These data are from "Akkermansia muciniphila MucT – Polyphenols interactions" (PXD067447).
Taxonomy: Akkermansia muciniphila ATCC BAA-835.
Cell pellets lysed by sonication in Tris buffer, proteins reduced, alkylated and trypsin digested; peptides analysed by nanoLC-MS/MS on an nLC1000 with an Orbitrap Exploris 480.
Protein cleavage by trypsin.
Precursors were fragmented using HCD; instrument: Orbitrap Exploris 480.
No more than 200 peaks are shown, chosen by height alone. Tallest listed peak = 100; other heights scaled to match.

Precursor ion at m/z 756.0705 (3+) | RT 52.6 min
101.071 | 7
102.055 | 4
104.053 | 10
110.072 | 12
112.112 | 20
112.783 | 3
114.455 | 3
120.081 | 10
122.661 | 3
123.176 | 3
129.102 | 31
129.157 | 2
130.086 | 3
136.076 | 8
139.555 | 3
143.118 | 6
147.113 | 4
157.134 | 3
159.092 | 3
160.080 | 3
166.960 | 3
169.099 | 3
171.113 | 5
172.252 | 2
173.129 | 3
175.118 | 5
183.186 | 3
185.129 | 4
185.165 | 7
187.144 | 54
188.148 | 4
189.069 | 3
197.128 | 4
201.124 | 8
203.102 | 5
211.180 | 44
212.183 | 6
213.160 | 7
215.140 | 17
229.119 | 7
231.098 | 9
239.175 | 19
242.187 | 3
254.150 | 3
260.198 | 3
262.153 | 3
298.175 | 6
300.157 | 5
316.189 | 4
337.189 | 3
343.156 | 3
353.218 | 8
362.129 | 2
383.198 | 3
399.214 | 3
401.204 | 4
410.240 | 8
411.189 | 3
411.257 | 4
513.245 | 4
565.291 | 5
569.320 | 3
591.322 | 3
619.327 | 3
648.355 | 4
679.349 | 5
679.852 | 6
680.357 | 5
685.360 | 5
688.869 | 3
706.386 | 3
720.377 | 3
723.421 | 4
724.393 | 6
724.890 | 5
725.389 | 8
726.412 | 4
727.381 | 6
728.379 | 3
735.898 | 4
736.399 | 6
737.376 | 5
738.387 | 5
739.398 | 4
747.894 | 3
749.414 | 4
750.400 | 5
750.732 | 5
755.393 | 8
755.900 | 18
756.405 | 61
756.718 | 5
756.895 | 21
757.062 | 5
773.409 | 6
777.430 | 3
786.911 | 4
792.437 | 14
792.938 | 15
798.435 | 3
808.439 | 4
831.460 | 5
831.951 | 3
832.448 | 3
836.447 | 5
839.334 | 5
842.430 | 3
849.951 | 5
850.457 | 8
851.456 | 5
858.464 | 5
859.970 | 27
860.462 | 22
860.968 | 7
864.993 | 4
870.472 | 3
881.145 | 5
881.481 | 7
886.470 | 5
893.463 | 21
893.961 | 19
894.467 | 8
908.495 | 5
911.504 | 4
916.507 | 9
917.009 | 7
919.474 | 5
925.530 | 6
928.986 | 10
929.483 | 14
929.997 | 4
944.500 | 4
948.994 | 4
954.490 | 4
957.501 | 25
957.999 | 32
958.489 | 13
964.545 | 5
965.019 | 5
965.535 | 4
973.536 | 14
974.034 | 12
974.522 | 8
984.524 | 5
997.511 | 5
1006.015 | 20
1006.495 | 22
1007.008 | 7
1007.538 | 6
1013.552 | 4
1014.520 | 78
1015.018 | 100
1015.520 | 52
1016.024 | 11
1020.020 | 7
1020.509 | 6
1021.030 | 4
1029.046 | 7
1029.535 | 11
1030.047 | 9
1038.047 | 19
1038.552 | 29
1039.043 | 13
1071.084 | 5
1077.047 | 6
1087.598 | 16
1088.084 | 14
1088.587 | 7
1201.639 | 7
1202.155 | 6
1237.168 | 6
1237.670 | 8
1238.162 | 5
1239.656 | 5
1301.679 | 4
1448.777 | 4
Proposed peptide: (+26.02)-VLNGASDLLVEAFGEIGRHSR 0.80
Observed mass: 2265.190 Da
Fragment matches: 175.118 y1+, 262.153 y2+, 399.214 y3+, 565.291 y10++, 679.349 y12++, 735.898 y13++, 792.437 y14++, 849.951 y15++, 893.463 y16++, 928.986 y17++, 957.501 y18++, 1014.520 y19++, 239.175 b2+, 353.218 b3+, 410.240 b4+, 836.447 y7-H2O+, 727.381 y13-NH3++, 948.994 y18-NH3++, 1006.015 y19-NH3++, 1038.047 b20-NH3++, 211.180 a2+, 750.400 prec-NH3+++, 300.157 int VEA, 102.055 imm E, 110.072 imm H, 120.081 imm F, 212.183 a2+ M+1, 679.852 y12++ M+1, 680.357 y12++ M+2, 736.399 y13++ M+1, 750.732 prec-NH3+++ M+1, 792.938 y14++ M+1, 850.457 y15++ M+1, 893.961 y16++ M+1, 894.467 y16++ M+2, 929.483 y17++ M+1, 957.999 y18++ M+1, 1015.018 y19++ M+1, 1015.520 y19++ M+2, 1016.024 y19++ M+3, 1038.552 b20-NH3++ M+1